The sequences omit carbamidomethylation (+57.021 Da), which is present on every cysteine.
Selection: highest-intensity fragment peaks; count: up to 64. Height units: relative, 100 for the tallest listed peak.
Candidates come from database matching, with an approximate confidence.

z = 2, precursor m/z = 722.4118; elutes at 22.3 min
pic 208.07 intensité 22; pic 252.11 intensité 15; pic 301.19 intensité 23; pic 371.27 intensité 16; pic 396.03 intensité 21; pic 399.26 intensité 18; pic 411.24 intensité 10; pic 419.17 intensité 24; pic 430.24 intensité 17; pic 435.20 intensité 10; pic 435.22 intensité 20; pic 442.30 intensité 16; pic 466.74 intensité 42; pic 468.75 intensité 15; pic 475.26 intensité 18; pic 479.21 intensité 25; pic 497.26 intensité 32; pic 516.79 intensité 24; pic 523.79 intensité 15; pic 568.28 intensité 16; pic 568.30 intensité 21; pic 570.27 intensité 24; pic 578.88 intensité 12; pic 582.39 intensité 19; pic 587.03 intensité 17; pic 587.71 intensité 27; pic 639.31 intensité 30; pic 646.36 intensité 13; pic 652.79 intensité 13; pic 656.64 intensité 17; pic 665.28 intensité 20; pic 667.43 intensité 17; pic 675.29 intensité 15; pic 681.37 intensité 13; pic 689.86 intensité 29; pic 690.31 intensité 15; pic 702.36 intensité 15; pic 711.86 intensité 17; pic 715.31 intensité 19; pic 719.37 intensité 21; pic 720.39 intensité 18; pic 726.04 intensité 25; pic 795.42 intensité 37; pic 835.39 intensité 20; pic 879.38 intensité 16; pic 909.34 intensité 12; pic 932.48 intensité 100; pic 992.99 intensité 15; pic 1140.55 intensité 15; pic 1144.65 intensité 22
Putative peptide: SVLVIHNIAHQGR
Match probability: 99%
Modifications: none | Precursor error: -1.1 ppm | Matched intensity: 29% | Bond coverage: 7 of 12 | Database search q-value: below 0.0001 | Precursor neutral mass: 1442.809 Da | Residues whose order the peaks leave open: S1-L3, H10-R13
Fragment matches:
y8+ 932.48
y8++ 466.74
y7+ 795.42
y4+ 497.26
y10+ 1144.65
y5+ 568.30
b4+ 399.26
a4+ 371.27
y6+ 681.37

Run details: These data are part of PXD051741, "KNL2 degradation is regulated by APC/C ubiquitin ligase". Sample: Arabidopsis thaliana. The study asks how the kinetochore protein KNL2 is degraded in Arabidopsis and tests the role of the APC/C ubiquitin ligase. Tagged KNL2 was affinity-purified from Arabidopsis suspension cells, and the co-purified proteins were identified by gel-based LC-MS/MS to find interaction partners, including ubiquitin-pathway proteins. Sample details: extract: IgG bead affinity purification, in-gel tryptic digest. The digest was prepared with trypsin. The instrument in this experiment was maXis.